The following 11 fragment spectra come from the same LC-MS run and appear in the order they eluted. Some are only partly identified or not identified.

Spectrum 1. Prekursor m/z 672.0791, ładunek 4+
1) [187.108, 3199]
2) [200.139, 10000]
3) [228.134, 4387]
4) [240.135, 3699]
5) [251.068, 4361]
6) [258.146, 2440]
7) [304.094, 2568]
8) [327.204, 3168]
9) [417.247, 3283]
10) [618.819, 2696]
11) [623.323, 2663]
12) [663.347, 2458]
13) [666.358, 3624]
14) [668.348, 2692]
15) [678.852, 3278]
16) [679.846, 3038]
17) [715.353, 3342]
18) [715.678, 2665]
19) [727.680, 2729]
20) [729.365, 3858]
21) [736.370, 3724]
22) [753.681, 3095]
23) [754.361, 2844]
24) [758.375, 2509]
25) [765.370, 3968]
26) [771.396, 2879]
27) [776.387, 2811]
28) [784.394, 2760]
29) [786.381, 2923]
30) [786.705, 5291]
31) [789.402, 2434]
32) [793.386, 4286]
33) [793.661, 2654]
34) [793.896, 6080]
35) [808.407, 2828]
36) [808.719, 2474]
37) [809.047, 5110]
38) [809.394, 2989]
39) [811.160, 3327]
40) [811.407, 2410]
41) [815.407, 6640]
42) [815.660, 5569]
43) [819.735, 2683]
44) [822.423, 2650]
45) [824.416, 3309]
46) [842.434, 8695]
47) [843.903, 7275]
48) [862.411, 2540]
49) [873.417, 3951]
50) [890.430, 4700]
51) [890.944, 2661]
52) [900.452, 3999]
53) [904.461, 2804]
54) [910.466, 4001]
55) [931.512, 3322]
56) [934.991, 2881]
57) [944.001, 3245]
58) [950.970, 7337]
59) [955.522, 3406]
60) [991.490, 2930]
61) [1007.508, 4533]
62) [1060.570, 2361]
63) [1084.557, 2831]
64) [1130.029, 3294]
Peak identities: 786.381 (y6), 873.417 (y7), 784.394 (y13^2+), 890.430 (y15^2+), 715.353 (y18^3+), 1130.029 (y19^2+), 753.681 (y19^3+), 786.705 (y20^3+), 819.735 (y21^3+), 228.134 (b2), 327.204 (b3), 678.852 (b12-NH3^2+), 793.386 (b14-H2O^2+), 793.896 (b14-NH3^2+), 200.139 (a2)
Best candidate: NLVVDYSNPDKKETAHSSYYPTR isolated at M+1
P(correct): 0.80
Alternatives: anything else (prob. 0.20)

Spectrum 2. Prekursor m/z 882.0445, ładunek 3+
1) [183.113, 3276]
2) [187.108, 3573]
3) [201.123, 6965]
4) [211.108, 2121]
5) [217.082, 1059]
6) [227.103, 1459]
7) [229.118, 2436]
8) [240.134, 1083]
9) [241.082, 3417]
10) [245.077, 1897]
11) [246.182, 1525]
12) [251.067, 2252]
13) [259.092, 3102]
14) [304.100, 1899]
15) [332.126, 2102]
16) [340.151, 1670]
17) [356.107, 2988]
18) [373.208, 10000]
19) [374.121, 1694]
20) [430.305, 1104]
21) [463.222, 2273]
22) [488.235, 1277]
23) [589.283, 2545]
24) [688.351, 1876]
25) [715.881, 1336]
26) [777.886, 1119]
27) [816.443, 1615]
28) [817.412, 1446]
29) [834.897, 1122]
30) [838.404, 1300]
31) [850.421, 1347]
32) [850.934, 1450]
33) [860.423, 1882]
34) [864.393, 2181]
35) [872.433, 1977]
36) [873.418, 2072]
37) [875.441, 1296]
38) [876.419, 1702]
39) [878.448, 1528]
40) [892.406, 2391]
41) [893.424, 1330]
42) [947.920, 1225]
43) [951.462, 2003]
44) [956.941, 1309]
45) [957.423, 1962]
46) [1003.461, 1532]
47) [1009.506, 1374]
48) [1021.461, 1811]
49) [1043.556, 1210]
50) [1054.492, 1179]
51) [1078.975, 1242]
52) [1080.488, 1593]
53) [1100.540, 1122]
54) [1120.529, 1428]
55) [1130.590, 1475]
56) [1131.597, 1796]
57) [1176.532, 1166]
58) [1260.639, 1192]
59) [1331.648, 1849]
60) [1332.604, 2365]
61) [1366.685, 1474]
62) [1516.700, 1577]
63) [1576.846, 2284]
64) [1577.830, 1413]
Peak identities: 373.208 (y3), 187.108 (y3^2+), 488.235 (y4), 589.283 (y5), 688.351 (y6), 816.443 (y7), 834.897 (y14^2+), 892.406 (y15^2+), 956.941 (y16^2+), 1021.461 (y17^2+), 1078.975 (y18^2+), 229.118 (b2), 947.920 (y16-H2O^2+), 211.108 (b2-H2O), 340.151 (b3-H2O), 201.123 (a2), 356.107 (internal-EED-H2O), 374.121 (internal-EED)
Best candidate: EVEEDEEDDTFDM(ox)NIKVTDPEK isolated at M+1
P(correct): 0.99

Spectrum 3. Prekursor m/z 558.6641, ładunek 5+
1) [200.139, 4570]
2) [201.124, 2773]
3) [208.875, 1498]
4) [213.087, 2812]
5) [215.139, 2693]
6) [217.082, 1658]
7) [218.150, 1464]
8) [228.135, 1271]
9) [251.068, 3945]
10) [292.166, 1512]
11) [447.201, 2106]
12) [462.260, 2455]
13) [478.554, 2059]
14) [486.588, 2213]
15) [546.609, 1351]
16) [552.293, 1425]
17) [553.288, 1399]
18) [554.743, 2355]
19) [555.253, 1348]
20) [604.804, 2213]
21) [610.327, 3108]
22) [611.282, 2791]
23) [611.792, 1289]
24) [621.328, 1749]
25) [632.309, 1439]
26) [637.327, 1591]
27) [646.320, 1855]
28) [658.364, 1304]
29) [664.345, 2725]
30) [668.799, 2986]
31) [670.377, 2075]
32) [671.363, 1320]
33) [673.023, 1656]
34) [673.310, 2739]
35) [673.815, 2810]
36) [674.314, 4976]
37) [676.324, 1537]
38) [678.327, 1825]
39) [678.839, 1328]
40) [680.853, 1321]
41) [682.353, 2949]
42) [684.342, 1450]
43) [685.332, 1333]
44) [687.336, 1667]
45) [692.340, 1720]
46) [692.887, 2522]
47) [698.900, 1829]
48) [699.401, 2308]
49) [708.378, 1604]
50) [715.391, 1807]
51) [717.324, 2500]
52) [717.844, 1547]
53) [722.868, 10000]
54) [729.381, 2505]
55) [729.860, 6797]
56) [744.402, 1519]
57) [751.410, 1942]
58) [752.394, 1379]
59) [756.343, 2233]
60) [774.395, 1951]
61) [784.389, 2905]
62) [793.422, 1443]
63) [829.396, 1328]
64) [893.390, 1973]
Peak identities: 218.150 (y2), 756.343 (y6), 893.390 (y7), 447.201 (y7^2+), 554.743 (y9^2+), 611.282 (y10^2+), 668.799 (y11^2+), 717.324 (y12^2+), 478.554 (y12^3+), 682.353 (b6), 604.804 (b11^2+), 678.327 (b12^2+), 784.389 (b14^2+), 200.139 (y2-H2O), 201.124 (y2-NH3), 829.396 (y7-CH4SO), 664.345 (b6-H2O), 717.844 (b13-H2O^2+), 674.314 (internal-PAKDDF)
Best candidate: AAYKTFPAKDDFPDLSQHNNYM(ox)AK isolated at M+1
P(correct): 0.90

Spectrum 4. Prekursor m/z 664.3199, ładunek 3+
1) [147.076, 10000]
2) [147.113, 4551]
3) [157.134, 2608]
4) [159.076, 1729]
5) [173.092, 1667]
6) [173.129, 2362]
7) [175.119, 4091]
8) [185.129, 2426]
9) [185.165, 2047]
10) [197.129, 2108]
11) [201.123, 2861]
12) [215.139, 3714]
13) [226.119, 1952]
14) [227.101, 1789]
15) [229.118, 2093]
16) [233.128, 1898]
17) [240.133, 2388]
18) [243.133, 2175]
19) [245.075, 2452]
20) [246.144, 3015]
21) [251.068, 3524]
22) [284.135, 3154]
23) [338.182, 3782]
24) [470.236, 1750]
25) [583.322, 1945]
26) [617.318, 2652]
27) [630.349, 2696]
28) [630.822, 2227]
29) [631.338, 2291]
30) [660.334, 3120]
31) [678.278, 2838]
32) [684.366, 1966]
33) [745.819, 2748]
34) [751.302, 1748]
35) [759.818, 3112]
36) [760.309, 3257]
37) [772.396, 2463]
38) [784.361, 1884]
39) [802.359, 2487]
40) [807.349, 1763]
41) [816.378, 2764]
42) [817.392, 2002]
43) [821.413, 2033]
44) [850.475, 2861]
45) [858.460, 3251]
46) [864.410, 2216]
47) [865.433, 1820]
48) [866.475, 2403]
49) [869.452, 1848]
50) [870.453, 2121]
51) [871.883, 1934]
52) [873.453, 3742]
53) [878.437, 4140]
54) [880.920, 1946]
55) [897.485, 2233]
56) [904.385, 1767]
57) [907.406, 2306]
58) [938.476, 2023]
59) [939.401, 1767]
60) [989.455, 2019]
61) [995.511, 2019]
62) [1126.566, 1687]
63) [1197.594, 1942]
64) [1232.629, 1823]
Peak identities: 147.113 (y1), 866.475 (y7), 995.511 (y8), 1126.566 (y9), 1197.594 (y10), 880.920 (y15^2+), 173.092 (b3^2+), 864.410 (b8)
Best candidate: TKDGDYLAMEYTGRLEK isolated at M+1
P(correct): 0.70
Alternatives: anything else (prob. 0.30)

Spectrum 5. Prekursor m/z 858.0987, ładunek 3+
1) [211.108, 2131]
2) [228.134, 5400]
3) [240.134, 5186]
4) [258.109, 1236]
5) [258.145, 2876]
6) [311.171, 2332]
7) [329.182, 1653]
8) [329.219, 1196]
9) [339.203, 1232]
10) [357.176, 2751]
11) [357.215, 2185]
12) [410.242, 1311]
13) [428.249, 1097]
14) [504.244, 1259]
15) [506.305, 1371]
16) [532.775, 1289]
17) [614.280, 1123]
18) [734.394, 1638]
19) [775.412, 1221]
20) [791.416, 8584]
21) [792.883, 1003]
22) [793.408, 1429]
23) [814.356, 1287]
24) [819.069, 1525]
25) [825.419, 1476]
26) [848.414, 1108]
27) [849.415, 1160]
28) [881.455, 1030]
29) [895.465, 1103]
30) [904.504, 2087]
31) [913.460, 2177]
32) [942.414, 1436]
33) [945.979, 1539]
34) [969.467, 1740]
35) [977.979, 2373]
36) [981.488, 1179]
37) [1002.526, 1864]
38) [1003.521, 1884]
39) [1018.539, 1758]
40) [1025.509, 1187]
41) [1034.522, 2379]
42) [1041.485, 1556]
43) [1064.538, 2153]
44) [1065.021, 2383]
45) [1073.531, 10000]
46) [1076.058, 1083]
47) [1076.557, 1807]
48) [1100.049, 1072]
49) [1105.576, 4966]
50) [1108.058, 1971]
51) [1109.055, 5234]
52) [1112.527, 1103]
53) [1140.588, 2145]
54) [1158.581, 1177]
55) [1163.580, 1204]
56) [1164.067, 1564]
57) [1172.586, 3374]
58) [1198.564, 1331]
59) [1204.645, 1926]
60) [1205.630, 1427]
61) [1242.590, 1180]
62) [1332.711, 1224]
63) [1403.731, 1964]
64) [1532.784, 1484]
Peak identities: 506.305 (y4), 311.171 (y5^2+), 1064.538 (y9), 532.775 (y9^2+), 792.883 (y13^2+), 913.460 (y15^2+), 977.979 (y16^2+), 1034.522 (y17^2+), 1108.058 (y18^2+), 1172.586 (y19^2+), 228.134 (b2), 357.176 (b3), 504.244 (b4), 329.219 (y3-CH4SO), 881.455 (y15-CH4SO^2+), 945.979 (y16-CH4SO^2+), 969.467 (y16-NH3^2+), 1002.526 (y17-CH4SO^2+), 1025.509 (y17-H2O^2+), 1076.058 (y18-CH4SO^2+), 1163.580 (y19-H2O^2+), 1164.067 (y19-NH3^2+), 211.108 (b2-NH3), 329.182 (a3), 1076.557 (y18-CH4SO^2+ 13C)
Best candidate: VQEFIELQNKYDGERTDLM(ox)VK isolated at M+1
P(correct): 0.90

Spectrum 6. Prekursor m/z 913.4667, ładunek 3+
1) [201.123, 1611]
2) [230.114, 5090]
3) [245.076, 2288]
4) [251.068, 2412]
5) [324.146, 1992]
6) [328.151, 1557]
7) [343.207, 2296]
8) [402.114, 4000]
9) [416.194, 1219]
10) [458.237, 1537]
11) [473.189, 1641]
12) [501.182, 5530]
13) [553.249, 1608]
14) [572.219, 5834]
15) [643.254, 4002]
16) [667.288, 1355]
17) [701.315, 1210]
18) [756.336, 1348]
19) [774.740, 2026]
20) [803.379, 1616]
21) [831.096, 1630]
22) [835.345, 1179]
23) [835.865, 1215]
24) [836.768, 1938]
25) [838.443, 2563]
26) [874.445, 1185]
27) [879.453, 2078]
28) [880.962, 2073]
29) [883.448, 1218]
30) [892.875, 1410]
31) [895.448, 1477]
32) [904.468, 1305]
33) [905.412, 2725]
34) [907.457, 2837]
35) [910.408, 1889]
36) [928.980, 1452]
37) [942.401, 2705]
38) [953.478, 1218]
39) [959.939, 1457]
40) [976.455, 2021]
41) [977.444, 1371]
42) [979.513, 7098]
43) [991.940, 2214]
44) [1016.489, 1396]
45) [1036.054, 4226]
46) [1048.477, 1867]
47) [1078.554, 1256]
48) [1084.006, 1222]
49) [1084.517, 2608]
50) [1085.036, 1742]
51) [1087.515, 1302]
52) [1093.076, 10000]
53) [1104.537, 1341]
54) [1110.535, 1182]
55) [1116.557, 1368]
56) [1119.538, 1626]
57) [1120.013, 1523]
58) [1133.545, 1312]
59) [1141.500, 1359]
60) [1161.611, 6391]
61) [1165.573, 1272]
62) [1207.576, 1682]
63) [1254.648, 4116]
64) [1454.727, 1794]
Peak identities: 838.443 (y7), 953.478 (y8), 1454.727 (y12), 879.453 (y14^2+), 928.980 (y15^2+), 979.513 (y16^2+), 1036.054 (y17^2+), 1093.076 (y18^2+), 1161.611 (y19^2+), 774.740 (y19^3+), 1254.648 (y20^2+), 836.768 (y20^3+), 230.114 (b2), 416.194 (b3), 553.249 (b4), 667.288 (b5), 1110.535 (b9-NH3), 907.457 (precursor-NH3^3+)
Best candidate: TQWHNITVFRPYLQDTVNSYVR isolated at M+1
P(correct): 0.90

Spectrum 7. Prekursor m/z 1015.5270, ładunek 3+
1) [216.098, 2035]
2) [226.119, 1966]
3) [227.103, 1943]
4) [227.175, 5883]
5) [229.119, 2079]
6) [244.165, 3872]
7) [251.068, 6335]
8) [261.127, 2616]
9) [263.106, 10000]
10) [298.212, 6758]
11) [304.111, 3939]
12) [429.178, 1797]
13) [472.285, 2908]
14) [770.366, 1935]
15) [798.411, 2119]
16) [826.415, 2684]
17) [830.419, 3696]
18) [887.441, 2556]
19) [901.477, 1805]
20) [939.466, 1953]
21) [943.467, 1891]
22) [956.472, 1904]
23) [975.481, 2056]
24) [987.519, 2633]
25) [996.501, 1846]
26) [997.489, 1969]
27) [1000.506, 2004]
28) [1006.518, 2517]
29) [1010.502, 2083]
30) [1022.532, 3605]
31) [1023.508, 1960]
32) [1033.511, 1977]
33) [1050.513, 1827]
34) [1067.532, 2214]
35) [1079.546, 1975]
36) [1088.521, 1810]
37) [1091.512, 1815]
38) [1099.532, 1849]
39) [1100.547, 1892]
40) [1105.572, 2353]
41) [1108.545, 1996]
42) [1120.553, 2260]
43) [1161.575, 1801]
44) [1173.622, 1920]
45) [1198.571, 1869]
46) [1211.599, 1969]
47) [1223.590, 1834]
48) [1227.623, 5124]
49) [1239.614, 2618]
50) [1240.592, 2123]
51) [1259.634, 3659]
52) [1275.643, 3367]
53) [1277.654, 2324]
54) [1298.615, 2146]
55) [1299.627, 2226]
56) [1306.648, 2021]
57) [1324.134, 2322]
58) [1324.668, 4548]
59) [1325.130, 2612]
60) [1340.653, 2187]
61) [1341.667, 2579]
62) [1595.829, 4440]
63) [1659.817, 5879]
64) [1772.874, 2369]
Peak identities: 472.285 (y4), 1659.817 (y14), 830.419 (y14^2+), 1022.532 (y18^2+), 1259.634 (y23^2+), 1324.134 (y24^2+), 227.175 (b2), 298.212 (b3), 887.441 (b9), 1000.506 (b10), 1595.829 (y14-CH4SO), 798.411 (y14-CH4SO^2+), 1227.623 (y23-CH4SO^2+), 1091.512 (b21-NH3^2+), 1277.654 (b24-H2O^2+)
Best candidate: LLAVEGCSNIASILPDEDKETLLM[+15.9949]PTVR isolated at M+1
P(correct): 0.85
Alternatives: anything else (prob. 0.15)

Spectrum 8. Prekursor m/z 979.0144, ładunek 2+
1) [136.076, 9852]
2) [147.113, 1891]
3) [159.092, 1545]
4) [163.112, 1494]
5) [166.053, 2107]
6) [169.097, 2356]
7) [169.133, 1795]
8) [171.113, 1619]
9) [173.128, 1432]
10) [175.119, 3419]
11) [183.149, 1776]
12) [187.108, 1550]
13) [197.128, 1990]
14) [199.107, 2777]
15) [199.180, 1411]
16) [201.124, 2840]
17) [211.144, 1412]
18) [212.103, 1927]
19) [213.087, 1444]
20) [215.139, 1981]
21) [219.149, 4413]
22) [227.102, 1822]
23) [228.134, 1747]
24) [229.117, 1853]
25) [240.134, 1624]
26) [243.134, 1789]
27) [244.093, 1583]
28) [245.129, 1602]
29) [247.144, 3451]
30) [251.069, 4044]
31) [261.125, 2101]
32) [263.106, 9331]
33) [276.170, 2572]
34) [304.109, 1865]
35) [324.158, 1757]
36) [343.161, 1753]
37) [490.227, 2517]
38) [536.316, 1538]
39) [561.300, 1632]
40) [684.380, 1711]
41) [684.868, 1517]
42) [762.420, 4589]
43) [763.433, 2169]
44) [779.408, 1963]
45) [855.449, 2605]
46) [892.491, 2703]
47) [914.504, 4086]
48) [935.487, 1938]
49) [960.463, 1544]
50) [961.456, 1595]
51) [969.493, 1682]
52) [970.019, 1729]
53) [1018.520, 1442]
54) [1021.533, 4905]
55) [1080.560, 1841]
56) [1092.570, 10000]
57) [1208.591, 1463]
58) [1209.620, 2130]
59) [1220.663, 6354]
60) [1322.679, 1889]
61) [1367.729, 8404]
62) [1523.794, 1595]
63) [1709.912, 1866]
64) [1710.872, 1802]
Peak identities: 175.119 (y1), 276.170 (y2), 536.316 (y4), 779.408 (y6), 892.491 (y7), 1021.533 (y8), 1092.570 (y9), 1220.663 (y10), 1367.729 (y11), 684.380 (y11^2+), 762.420 (y13^2+), 1709.912 (y15), 855.449 (y15^2+), 247.144 (b2), 490.227 (b5), 935.487 (b9), 219.149 (a2), 969.493 (precursor-H2O^2+), 970.019 (precursor-NH3^2+), 171.113 (internal-VA), 197.128 (internal-LT-H2O), 215.139 (internal-LT), 228.134 (internal-LN), 243.134 (internal-EL), 244.093 (internal-NE), 343.161 (internal-VADG)
Best candidate: FVADGVFKAELNEFLTR isolated at M+1
P(correct): 0.99

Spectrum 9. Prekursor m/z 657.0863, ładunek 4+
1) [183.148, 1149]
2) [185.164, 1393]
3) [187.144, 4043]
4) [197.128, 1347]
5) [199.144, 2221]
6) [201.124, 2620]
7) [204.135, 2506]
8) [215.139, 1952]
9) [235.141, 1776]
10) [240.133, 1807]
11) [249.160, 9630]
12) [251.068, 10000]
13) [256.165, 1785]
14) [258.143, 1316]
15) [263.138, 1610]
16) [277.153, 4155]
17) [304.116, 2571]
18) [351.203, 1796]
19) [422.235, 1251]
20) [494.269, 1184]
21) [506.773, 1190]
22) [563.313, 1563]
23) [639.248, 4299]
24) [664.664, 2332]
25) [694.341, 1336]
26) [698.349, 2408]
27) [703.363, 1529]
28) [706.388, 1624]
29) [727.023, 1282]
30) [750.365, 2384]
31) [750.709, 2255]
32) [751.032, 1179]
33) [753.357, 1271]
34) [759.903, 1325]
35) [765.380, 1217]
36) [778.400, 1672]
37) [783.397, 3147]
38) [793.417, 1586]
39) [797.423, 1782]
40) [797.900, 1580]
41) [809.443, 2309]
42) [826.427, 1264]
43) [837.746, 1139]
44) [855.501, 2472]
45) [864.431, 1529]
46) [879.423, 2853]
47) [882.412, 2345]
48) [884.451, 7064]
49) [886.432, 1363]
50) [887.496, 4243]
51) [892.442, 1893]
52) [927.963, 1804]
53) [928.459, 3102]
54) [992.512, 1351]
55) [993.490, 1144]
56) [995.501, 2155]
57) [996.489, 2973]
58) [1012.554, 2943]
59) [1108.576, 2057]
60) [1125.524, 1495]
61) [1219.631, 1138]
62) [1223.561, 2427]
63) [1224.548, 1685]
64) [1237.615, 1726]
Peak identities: 204.135 (y2), 351.203 (y3), 422.235 (y4), 698.349 (y6), 797.423 (y7), 884.451 (y8), 1012.554 (y9), 506.773 (y9^2+), 563.313 (y10^2+), 778.400 (y14^2+), 892.442 (y16^2+), 927.963 (y17^2+), 996.489 (y18^2+), 664.664 (y18^3+), 783.397 (y22^3+), 837.746 (y23^3+), 277.153 (b2), 750.365 (b14^2+), 995.501 (y9-NH3), 826.427 (y15-NH3^2+), 797.900 (b15-H2O^2+), 249.160 (a2), 240.133 (internal-VAS-H2O), 258.143 (internal-VAS), 928.459 (y17^2+ 13C)
Best candidate: IYVASVHADLAEDDIKSVFEAFGK isolated at M+1
P(correct): 0.99

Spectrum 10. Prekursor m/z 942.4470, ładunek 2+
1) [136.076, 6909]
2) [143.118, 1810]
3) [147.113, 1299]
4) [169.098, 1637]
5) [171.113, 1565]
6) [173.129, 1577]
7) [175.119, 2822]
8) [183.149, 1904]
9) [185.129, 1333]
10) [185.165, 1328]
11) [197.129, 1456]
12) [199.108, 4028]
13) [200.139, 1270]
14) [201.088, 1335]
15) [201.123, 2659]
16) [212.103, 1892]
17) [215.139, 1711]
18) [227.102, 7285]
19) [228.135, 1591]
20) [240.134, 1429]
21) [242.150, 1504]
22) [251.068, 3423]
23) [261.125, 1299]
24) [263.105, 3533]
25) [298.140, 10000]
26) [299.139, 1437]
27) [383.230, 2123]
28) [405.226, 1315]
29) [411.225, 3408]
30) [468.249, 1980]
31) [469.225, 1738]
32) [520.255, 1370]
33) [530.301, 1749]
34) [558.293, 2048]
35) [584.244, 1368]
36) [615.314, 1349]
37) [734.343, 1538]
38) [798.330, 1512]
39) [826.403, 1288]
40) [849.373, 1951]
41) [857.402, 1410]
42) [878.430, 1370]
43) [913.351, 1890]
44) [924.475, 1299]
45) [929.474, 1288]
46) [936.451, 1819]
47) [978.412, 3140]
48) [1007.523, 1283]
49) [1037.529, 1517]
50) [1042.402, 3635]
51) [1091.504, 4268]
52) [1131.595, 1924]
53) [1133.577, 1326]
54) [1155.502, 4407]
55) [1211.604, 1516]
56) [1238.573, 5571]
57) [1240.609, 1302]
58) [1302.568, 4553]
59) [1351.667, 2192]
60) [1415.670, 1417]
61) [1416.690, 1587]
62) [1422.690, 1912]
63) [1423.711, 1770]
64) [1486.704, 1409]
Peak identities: 175.119 (y1), 469.225 (y3), 584.244 (y4), 798.330 (y6), 1042.402 (y8), 1155.502 (y9), 1302.568 (y10), 1415.670 (y11), 1486.704 (y12), 171.113 (b2), 468.249 (b5), 405.226 (y3-CH4SO), 520.255 (y4-CH4SO), 849.373 (y7-CH4SO), 978.412 (y8-CH4SO), 1091.504 (y9-CH4SO), 1238.573 (y10-CH4SO), 1422.690 (y12-CH4SO), 143.118 (a2)
Best candidate: GIPEALFLEDVDDFM(ox)R isolated at M+1
P(correct): 0.99

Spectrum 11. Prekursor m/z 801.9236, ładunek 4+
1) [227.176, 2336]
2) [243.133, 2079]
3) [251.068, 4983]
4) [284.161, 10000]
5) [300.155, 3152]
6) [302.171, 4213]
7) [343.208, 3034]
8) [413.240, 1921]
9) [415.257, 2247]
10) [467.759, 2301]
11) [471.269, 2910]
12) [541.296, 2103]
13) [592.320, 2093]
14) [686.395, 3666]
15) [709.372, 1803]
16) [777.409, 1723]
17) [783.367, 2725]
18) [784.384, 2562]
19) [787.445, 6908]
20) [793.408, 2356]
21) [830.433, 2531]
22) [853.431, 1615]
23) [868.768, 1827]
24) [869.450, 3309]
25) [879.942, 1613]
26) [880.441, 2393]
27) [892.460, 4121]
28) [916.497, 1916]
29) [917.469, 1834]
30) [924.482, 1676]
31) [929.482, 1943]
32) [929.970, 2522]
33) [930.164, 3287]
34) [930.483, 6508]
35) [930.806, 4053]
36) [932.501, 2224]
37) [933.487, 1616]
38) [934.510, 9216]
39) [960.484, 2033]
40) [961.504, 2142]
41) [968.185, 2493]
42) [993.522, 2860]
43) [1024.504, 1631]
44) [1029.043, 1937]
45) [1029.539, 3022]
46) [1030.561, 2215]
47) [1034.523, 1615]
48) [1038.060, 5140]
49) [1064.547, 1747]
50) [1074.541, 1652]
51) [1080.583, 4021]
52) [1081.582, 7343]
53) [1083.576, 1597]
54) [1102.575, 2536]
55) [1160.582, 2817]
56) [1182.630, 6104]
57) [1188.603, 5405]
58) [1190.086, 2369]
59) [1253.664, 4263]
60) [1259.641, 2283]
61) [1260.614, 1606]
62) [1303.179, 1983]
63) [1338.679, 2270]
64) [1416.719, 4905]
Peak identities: 343.208 (y3), 471.269 (y4), 686.395 (y6), 787.445 (y7), 934.510 (y8), 467.759 (y8^2+), 1081.582 (y9), 541.296 (y9^2+), 1182.630 (y10), 1253.664 (y11), 1416.719 (y12), 879.942 (y15^2+), 929.482 (y16^2+), 993.522 (y17^2+), 1029.043 (y18^2+), 1102.575 (y19^2+), 1188.603 (y21^2+), 830.433 (y22^3+), 868.768 (y23^3+), 892.460 (y24^3+), 930.164 (y25^3+), 302.171 (b3), 415.257 (b4), 916.497 (y8-H2O), 917.469 (y8-NH3), 1064.547 (y9-NH3), 284.161 (b3-H2O), 227.176 (internal-LL), 300.155 (internal-LAD), 413.240 (internal-LLAD), 880.441 (y15^2+ 13C), 1029.539 (y18^2+ 13C)
Best candidate: TTVLLADIGDFAKVNEVYATFFTSKQPAR isolated at M+2
P(correct): 0.95

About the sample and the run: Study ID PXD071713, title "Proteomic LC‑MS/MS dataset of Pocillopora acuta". The sample analysed here came from Pocillopora acuta. Pools of 10 larvae extracted with TFA and neutralised with Tris, reduced (TCEP), alkylated (chloroacetamide), trypsin-digested and C18-desalted. NanoLC on CSH C18 with a 45 min gradient, Q Exactive HF, positive ESI, Top20 DDA. Sample conditions: material: whole larvae (pool of 10); time: planula larva. Protease for the digest: trypsin. Spectra were recorded on Q Exactive HF using HCD fragmentation.